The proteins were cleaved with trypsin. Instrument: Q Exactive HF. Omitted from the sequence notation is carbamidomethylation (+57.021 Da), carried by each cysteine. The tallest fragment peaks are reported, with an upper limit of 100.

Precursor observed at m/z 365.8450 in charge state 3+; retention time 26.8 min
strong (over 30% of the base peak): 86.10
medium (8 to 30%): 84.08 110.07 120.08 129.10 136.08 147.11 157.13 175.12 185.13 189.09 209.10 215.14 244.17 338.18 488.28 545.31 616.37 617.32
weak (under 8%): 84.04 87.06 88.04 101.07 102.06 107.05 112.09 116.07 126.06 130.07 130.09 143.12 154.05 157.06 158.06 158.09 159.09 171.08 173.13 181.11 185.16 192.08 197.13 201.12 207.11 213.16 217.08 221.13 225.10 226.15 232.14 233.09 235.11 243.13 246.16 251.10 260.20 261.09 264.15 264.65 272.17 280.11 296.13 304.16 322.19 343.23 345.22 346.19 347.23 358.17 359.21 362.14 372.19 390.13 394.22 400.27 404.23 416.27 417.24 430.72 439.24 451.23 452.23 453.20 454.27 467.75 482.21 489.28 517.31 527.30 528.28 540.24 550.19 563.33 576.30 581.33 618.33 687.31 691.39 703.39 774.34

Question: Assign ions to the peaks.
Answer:
y1 +R: 175.12
y2 +Y: 338.18
y3 +D: 453.20
y4 +S: 540.24
y5 +F: 687.31
y6 +S: 774.34
b2 +LA: 185.13
b3 +H: 322.19
y1-NH3: 158.09
a2: 157.13
internal AHS: 296.13
imm(L/I): 86.10
imm(D): 88.04
imm(H): 110.07
imm(R-NH3): 112.09
imm(F): 120.08
imm(Y): 136.08

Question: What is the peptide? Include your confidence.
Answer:
1) LAHSFSDYR (confident, 99%)